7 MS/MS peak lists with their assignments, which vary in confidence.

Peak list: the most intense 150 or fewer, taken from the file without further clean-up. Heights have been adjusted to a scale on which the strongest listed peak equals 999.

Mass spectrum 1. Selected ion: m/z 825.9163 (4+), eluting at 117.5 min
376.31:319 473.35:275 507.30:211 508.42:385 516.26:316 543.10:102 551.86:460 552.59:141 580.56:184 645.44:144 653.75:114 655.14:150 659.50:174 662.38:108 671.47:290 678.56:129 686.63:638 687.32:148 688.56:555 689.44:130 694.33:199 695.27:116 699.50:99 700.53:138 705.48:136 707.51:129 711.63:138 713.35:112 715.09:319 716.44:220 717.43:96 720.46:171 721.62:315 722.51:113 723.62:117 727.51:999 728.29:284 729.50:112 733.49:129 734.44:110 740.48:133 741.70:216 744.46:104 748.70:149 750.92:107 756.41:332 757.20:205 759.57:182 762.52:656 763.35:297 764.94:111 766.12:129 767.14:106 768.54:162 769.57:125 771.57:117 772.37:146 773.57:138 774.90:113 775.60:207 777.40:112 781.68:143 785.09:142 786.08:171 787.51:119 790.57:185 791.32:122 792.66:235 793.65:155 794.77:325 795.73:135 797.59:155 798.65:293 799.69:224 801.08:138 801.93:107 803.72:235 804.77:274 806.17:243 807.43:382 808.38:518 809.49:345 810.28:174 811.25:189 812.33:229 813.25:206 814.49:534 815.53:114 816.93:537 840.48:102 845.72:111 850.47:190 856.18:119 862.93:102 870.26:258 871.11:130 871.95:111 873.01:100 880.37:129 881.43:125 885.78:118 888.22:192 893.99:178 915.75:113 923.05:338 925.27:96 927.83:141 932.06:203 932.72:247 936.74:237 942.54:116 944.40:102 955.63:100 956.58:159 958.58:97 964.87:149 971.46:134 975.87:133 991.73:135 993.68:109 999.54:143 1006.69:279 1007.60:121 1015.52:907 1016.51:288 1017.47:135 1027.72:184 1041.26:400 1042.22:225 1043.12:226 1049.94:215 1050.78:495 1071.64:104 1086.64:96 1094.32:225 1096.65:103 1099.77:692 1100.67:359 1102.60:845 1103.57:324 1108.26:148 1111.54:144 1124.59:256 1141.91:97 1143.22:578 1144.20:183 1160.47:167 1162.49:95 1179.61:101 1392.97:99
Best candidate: [TMT6plex]-RTLNAEGTDALGPNVDGTSVSPGDTEPMIR picked at isotope +1 [0.85]
Ions assigned: y9 1015.52, y10 1102.60, b20++ 1099.77, b11++ 686.63, b21++ 1143.22, y10++ 551.86, y9++ 508.42, y10 iso1 1103.57, b12++ 715.09, y4 516.26, y9 iso1 1016.51, b18++ 1006.69, b15++ 870.26, y18++ 936.74, y17++ 888.22, y5 645.44, y15++ 781.68, b7 971.46, b26++ 1392.97

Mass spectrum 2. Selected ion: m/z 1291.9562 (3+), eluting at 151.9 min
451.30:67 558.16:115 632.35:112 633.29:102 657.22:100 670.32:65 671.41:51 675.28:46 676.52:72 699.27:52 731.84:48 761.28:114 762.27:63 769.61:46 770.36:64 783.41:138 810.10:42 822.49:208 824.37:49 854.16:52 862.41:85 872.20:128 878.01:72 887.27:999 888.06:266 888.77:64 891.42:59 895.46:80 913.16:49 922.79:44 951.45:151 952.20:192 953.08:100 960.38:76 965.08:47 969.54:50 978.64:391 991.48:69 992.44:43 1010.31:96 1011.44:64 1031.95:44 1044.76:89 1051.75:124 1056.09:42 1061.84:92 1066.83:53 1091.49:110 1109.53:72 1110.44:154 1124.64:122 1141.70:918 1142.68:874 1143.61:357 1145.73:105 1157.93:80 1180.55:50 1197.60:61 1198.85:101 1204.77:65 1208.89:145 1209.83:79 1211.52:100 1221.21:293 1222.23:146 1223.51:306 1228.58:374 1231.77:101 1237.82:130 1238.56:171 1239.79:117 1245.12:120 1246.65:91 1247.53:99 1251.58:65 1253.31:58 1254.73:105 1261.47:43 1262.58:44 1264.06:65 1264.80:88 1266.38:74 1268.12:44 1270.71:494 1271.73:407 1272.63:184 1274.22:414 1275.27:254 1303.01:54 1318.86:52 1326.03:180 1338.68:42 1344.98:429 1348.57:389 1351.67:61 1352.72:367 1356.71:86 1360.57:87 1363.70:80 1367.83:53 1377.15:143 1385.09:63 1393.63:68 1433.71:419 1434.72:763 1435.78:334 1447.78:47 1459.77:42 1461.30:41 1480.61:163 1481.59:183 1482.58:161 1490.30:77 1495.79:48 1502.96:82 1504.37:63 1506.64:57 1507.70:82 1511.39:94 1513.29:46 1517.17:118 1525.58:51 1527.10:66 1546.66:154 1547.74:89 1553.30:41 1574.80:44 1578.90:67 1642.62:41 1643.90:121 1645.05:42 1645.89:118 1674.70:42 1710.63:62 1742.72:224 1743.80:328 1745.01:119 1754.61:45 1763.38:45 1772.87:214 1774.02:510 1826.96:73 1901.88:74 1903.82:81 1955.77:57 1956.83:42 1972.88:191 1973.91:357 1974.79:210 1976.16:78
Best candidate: [TMT6plex]-GSDS[Phospho]PAADVEIEYVTEEPEIYEPNFIFFK[TMT6plex] [0.80]; else [TMT6plex]-GS[Phospho]DSPAADVEIEYVTEEPEIYEPNFIFFK[TMT6plex] [0.15]
Same sequence; the site is what is uncertain.
Ions assigned for the first candidate: y12++ 887.27, y7 1141.70, y8 1270.71, y9 1433.71, y8 iso1 1271.73, b20++ 1221.21, b14 1742.72, y12 1772.87, b16 1972.88, b10 1238.56, b12 1480.61, y10 or b25++ 1546.66, y13++ 951.45, y4 783.41, b17++ 1051.75, b4-H3PO4 558.16, b8 1010.31, b7 895.46, y22++ 1490.30, y13 1901.88, b9 1109.53, y3 670.32, b11 1351.67, y17++ 1197.60, y19++ 1318.86, b6 824.37

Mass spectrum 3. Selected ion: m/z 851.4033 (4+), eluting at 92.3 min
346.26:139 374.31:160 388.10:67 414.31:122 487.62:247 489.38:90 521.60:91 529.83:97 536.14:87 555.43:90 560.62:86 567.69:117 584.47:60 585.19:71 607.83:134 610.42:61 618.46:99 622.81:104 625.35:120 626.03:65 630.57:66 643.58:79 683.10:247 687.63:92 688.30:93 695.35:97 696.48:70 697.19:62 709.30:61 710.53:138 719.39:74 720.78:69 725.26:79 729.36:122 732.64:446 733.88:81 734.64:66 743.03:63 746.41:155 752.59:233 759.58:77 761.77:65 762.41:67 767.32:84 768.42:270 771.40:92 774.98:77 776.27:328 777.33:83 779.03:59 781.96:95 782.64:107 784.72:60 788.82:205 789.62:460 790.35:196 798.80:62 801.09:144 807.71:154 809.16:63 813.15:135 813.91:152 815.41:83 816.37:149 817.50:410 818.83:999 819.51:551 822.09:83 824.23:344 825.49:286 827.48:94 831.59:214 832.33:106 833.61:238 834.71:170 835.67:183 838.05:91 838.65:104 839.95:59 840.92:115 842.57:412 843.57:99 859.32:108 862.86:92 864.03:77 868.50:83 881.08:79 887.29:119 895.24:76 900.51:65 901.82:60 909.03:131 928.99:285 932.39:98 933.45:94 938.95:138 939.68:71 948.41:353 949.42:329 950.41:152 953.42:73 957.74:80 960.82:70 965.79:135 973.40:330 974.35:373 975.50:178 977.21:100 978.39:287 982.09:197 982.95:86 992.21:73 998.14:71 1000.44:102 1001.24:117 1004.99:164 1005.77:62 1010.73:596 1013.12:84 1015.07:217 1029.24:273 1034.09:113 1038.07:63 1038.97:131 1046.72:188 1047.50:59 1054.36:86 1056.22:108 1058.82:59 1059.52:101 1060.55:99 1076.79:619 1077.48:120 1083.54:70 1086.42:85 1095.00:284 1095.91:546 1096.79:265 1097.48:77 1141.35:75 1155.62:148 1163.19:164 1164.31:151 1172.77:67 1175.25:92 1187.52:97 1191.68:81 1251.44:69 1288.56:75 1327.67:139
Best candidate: [TMT6plex]-LLVSMC[Carbamidomethyl]QGNRDENQSINHQMAQEDAQR picked at isotope +1 [0.25]; else [TMT6plex]-LLVSMC[Carbamidomethyl]QGNRDEN[Deamidated]QSINHQMAQEDAQR [0.20]; else [TMT6plex]-LLVSMC[Carbamidomethyl]QGN[Deamidated]RDENQSINHQMAQEDAQR [0.20]; else [TMT6plex]-LLVSMC[Carbamidomethyl]Q[Deamidated]GNRDENQSINHQMAQEDAQR [0.10]
Ions assigned for the first candidate: b19+++ 818.83, y9 or b26+++ 1076.79, y7 817.50, y8 948.41, b18+++ 776.27, b11++ 752.59, y3 374.31, y6 746.41, y11 1327.67, y5 618.46, y4 489.38, b3 555.43, b16++ 1038.07

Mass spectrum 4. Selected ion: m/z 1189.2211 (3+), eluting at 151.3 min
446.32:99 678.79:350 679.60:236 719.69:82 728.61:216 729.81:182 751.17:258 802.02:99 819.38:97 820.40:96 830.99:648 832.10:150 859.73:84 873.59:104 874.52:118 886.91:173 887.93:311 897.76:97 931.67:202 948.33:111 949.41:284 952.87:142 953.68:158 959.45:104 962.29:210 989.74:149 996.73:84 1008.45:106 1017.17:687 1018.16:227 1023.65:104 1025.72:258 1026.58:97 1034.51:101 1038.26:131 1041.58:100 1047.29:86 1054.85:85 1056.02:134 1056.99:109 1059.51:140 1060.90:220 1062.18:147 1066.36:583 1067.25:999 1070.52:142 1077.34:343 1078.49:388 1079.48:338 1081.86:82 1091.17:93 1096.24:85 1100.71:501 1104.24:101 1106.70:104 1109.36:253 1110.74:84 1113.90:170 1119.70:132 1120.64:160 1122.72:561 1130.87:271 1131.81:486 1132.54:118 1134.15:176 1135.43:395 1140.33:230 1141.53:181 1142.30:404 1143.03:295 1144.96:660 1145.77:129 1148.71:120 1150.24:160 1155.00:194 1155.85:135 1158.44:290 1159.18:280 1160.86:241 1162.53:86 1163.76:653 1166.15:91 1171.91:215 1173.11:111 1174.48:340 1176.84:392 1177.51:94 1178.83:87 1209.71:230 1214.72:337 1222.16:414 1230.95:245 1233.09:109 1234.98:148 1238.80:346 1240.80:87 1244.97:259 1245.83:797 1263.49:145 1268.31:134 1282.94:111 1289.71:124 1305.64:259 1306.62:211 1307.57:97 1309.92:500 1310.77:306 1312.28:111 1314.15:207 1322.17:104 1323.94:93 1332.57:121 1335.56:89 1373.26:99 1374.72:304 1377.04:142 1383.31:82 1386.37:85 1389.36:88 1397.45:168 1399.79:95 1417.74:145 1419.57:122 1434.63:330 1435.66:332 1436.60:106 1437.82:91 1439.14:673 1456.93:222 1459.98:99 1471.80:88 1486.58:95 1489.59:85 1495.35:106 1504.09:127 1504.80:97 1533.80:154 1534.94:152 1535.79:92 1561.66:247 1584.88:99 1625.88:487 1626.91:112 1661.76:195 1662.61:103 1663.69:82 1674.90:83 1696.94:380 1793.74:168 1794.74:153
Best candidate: [TMT6plex]-LEHEVFDAGEVFGIMQ[Deamidated]VEEVEEEEDEAAR [0.65]; else [TMT6plex]-LEHEVFDAGEVFGIMQVEEVEEEEDEAAR picked at isotope +1 [0.10]
Either deamidation, or the instrument picked a heavier isotope.
Ions assigned for the first candidate: b16++ 1017.17, b23++ 1439.14, b17++ 1066.36, b21++ 1309.92, b10++ 678.79, y9 1077.34, y12 iso1 1435.66, y12 1434.63, y11 1305.64, b11++ 728.61, y11 iso1 1306.62, b14++ 886.91, y15 1793.74, y13 1533.80, y15 iso1 1794.74, y13 iso1 1534.94, y18++ 1056.02, y8 948.33, y4 446.32, b12++ 802.02, y7 819.38

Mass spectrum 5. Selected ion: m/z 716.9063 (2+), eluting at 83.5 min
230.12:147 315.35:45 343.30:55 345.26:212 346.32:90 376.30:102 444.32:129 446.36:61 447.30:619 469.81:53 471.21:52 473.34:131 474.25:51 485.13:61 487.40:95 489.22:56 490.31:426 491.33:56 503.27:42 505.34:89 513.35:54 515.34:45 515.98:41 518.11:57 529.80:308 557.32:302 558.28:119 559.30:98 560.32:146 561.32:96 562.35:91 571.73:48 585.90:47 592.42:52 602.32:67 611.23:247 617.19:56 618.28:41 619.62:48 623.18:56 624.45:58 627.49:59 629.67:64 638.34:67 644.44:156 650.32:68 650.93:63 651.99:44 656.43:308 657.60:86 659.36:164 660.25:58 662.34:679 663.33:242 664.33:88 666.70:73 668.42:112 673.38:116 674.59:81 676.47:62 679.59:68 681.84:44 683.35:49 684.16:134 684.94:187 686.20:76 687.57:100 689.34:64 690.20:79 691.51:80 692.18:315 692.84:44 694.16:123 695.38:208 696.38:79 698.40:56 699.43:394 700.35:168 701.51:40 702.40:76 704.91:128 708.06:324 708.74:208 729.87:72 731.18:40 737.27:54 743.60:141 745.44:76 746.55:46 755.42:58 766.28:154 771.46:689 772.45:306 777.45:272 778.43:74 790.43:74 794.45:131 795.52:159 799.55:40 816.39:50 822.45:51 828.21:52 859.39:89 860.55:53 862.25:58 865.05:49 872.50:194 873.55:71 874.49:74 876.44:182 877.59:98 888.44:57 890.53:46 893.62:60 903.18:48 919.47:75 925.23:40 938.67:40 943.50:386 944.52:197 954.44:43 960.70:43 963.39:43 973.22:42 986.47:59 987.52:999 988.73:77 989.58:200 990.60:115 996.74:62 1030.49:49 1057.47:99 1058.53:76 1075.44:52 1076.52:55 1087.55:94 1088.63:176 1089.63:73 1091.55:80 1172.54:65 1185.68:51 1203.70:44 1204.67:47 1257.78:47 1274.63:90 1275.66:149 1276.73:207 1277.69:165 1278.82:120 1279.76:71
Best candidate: [TMT6plex]-DVLVN[Deamidated]GDNK[TMT6plex] [0.99]
Ions assigned: b5 771.46, y4 662.34, y2 490.31, b7 943.50, precursor-H2O++ 708.06, b4 656.43, b5 iso1 772.45, b3 557.32, y5 777.45, y4 iso1 663.33, b1 345.26, y7 989.58, b7 iso1 944.52, y6 876.44, y8 1088.63, y2-NH3 473.34, b2 444.32, b3 iso1 558.28, y7 iso1 990.60, y1 376.30, b8 1057.47, y6 iso1 877.59, b4 iso1 657.60, b8 iso1 1058.53, y5 iso1 778.43, y8 iso1 1089.63, b4-H2O 638.34, y2 iso1 491.33, y2-NH3 iso1 474.25

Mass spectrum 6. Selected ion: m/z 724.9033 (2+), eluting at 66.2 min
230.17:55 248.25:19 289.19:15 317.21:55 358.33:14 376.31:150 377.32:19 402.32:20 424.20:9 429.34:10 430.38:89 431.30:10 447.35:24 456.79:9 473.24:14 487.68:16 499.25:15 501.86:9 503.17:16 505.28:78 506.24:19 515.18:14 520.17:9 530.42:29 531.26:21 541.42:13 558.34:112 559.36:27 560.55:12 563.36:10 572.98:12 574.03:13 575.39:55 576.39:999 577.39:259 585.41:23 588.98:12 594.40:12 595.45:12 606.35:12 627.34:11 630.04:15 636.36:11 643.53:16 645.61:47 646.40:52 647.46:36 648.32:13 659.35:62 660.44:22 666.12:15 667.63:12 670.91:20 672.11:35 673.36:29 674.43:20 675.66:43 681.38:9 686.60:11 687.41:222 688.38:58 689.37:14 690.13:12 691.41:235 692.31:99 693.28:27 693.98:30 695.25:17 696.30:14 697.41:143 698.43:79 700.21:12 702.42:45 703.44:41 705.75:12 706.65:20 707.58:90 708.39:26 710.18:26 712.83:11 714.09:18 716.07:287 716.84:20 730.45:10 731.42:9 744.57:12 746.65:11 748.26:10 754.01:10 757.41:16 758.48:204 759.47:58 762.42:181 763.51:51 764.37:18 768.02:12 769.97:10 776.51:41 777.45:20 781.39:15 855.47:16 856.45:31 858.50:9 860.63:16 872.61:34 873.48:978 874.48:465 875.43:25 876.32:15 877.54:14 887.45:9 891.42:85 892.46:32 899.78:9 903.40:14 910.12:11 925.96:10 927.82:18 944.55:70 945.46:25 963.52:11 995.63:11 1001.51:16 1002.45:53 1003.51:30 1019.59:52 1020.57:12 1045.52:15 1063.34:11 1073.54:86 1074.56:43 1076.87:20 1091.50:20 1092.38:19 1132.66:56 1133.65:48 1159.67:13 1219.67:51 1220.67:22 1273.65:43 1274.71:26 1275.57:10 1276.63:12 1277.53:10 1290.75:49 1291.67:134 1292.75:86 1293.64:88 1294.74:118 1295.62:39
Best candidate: [TMT6plex]-SLQEAN[Deamidated]AEK[TMT6plex] [0.99]
Ions assigned: y3 576.39, b6 873.48, b6 iso1 874.48, precursor-H2O++ 716.07, y3 iso1 577.39, y4 691.41, b4 687.41, b5 758.48, y5 762.42, y1 376.31, b3 558.34, y4 iso1 692.31, b2 430.38, b8 1073.54, y6 891.42, y2 505.28, b7 944.55, b5 iso1 759.47, b4 iso1 688.38, y8 1132.66, b1 317.21, y7-NH3 1002.45, y7 1019.59, y5 iso1 763.51, y8 iso1 1133.65, b8 iso1 1074.56, y6 iso1 892.46, b6-NH3 856.45, y7-NH3 iso1 1003.51, a3 530.42, b7 iso1 945.46, y2 iso1 506.24, y1 iso1 377.32, y7 iso1 1020.57, b2 iso1 431.30

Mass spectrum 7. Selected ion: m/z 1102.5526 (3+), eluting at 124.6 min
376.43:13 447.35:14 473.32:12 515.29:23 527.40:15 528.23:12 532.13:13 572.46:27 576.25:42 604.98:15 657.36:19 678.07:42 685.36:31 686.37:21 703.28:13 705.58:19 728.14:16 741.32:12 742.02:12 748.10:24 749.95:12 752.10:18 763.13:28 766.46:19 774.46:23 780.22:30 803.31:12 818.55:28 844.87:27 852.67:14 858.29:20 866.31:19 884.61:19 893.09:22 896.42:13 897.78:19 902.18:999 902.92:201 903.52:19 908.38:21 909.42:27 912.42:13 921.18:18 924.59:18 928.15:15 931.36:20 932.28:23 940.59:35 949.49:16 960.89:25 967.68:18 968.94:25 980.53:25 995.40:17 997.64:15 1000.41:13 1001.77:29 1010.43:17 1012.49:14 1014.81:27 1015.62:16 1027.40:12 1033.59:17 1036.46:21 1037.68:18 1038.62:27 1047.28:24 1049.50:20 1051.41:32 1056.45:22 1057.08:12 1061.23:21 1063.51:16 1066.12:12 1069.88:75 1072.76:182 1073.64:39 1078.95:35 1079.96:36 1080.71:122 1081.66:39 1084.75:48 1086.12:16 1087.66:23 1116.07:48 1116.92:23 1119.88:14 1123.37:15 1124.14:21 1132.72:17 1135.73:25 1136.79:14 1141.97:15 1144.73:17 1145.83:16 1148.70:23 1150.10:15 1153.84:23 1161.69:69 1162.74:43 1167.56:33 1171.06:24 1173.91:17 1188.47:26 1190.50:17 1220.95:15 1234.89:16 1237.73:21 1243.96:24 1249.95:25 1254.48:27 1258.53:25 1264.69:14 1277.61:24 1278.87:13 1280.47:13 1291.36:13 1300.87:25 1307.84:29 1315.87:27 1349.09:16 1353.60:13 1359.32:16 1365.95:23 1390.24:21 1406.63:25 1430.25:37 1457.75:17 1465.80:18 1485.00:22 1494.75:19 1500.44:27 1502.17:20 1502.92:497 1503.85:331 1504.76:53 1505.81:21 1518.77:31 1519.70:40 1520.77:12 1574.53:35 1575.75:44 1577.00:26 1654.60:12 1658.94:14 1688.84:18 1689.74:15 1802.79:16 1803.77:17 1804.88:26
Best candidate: [TMT6plex]-APEAAAAEREEVAYDPEDETILEEAK[TMT6plex] picked at isotope +1 [0.35]
Ions assigned: b15++ 902.18, y11 or y25++ 1502.92, b18++ 1072.76, y8 1161.69, y8 iso1 1162.74, b8 940.59, y5 818.55, b13++ 763.13, b22++ 1300.87

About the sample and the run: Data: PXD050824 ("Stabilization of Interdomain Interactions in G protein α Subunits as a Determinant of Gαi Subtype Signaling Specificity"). This one is from Homo sapiens. Enzymatic digestion was performed using trypsin. Note that the data were acquired on Orbitrap Fusion with CID fragmentation. MS2 resolution: low (0.5 m/z tolerance).